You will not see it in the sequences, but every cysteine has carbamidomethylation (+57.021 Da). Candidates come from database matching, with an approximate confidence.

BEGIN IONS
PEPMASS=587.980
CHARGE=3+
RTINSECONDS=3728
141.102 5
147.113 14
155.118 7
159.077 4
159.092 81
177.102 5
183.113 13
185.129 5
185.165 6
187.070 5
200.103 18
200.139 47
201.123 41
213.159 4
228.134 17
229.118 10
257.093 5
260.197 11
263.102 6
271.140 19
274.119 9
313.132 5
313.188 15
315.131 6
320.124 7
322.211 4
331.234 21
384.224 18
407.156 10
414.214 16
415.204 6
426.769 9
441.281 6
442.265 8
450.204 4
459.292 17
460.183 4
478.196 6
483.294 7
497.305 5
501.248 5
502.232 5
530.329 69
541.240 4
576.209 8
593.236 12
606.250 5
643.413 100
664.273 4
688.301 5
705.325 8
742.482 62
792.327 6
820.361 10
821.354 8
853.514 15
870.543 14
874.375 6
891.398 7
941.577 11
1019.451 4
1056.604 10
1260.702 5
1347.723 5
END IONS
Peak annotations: 147.113 y1 +K | 260.197 y2 +L | 331.234 y3 +A | 459.292 y4 +Q | 530.329 y5 +A | 643.413 y6 +I | 322.211 y6(2+) | 742.482 y7 +V | 870.543 y8 +Q | 941.577 y9 +A | 1056.604 y10 +D | 1260.702 y12 +GF | 1347.723 y13 +S | 228.134 b2 +NL | 414.214 b3 +W | 501.248 b4 +S | 820.361 b7 +GFD | 891.398 b8 +A | 1019.451 b9 +Q | 441.281 y4-H2O | 442.265 y4-NH3 | 853.514 y8-NH3 | 541.240 b5-NH3 | 874.375 b8-NH3 | 200.139 a2 | 159.077 internal DA-CO | 185.129 internal IA | 185.165 internal VI-CO | 187.070 internal DA | 200.103 internal AQ | 213.159 internal VI | 263.102 internal FD | 271.140 internal AQA | 274.119 internal WS | 313.188 internal IAQ | 315.131 internal DAQ | 320.124 internal GFD | 384.224 internal IAQA | 407.156 internal SGFD | 159.092 imm W
Match: NLWSGFDAQVIAQALK selected as M+1 0.90
Mods: none
Formula: C81H125N21O23
Explained intensity: 78%
Residues whose order the peaks leave open: N1-L2, G5-F6

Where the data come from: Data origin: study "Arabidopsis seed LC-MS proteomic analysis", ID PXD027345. Species: Arabidopsis thaliana. Peptides were produced with trypsin as the protease. Peptides were fragmented with HCD and the spectra were recorded on Q Exactive HF.